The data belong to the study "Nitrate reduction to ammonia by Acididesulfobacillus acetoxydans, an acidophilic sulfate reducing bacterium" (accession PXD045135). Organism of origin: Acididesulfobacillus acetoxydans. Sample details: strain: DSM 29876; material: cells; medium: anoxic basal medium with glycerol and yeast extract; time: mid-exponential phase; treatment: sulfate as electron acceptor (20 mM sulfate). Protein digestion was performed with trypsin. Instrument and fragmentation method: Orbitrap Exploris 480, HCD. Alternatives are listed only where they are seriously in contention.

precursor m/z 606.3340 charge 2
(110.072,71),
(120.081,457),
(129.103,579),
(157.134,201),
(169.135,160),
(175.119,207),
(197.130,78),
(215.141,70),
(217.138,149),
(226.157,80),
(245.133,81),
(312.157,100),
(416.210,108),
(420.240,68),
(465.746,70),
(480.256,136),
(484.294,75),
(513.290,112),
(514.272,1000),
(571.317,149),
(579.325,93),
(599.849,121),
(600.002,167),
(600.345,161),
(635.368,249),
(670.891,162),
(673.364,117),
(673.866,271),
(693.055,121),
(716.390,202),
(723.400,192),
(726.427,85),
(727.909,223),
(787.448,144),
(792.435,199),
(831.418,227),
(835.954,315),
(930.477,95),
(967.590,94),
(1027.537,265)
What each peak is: {"110.07": "immonium H", "120.08": "immonium F", "157.13": "a2", "169.14": "int PV-CO", "175.12": "y1", "197.13": "int PV", "312.16": "int PVD", "416.21": "y7^2", "465.75": "y8^2", "480.26": "y4", "514.27": "y9^2", "579.33": "y5", "716.39": "y6", "831.42": "y7", "930.48": "y8", "1027.54": "y9"}
Rank 1: ALPVDHVAFSR 99%
Formula: C55H86N16O15
Mass error: +6.3 ppm
Bond coverage: 7 of 10
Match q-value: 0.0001
Neutral mass: 1210.653 Da
Order not fixed by the main ion series: A1-L2, A8-S10